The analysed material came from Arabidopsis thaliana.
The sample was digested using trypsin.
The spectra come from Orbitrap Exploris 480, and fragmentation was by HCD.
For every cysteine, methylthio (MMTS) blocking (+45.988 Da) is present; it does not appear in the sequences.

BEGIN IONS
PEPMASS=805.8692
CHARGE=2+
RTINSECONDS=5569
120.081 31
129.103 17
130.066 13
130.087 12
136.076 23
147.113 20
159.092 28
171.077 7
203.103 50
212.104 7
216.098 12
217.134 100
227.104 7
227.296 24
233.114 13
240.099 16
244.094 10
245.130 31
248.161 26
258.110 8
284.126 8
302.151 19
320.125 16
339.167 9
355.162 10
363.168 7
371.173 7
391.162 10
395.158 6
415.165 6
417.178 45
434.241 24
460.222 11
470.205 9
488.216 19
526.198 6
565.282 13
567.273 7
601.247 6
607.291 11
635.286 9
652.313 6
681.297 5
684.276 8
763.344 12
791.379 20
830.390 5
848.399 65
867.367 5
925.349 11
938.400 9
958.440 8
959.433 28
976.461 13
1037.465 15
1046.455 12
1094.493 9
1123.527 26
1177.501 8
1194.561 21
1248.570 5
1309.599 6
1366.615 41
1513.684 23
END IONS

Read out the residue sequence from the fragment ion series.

The precursor has m/z 805.8692 and charge 2+, which gives a neutral mass of 1609.724 Da.

y series, C-terminal end first, starting from the mass of water plus a proton (19.018):
y1 147.113: +128.095 = K
y2 248.161: +101.048 = T
y3 434.241: +186.080 = W
y4 565.282: +131.041 = M
y6 791.379: +226.097 = a gap (could be E + P, in either order)
y7 848.399: +57.020 = G
y8 976.461: +128.062 = Q
y9 1123.527: +147.066 = F
y10 1194.561: +71.034 = A
y11 1309.599: +115.038 = D
y12 1366.615: +57.016 = G
y13 1513.684: +147.069 = F
Gap between the last y ion and the whole peptide (MH+): 97.05 = P

Stepping through the b ions from the N-terminus, beginning from a proton (1.007):
b2 245.130: +244.123 = a gap (could be F + P, or L/I + M, in either order)
b3 302.151: +57.021 = G
b4 417.178: +115.027 = D
b5 488.216: +71.038 = A
b6 635.286: +147.070 = F
b7 763.344: +128.058 = Q
b(n) 1046.455: +283.111 = a stretch that the mass alone does not identify
b(n) 1177.501: +131.046 = M
The last b ion falls 415.22 short of MH+ minus water, which corresponds to a stretch that the mass alone does not identify

That gives PFGDAFQG[226.097]MWTK; these steps do not settle the rest.

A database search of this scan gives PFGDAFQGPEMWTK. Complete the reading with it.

226.097 = PE (calculated 226.095)
Peptide mass: 1609.724 Da (calculated).

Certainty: near certain
Peak labels:
| m/z | ion |
|---|---|
| 147.113 | y1 |
| 248.161 | y2 |
| 434.241 | y3 |
| 565.282 | y4 |
| 791.379 | y6 |
| 848.399 | y7 |
| 976.461 | y8 |
| 1123.527 | y9 |
| 1194.561 | y10 |
| 1309.599 | y11 |
| 1366.615 | y12 |
| 1513.684 | y13 |
| 245.130 | b2 |
| 302.151 | b3 |
| 417.178 | b4 |
| 488.216 | b5 |
| 635.286 | b6 |
| 763.344 | b7 |
| 1046.455 | b10 |
| 1177.501 | b11 |
| 129.103 | y1-H2O |
| 130.087 | y1-NH3 |
| 830.390 | y7-H2O |
| 958.440 | y8-H2O |
| 959.433 | y8-NH3 |
| 470.205 | b5-H2O |
| 217.134 | a2 |
| 460.222 | a5 |
| 607.291 | a6 |
| 227.104 | PE internal |
| 244.094 | GDA internal |
| 284.126 | GPE internal |
| 320.125 | FGD internal |
| 391.162 | FGDA internal |
| 415.165 | GPEM internal |
| 120.081 | immonium F |
| 159.092 | immonium W |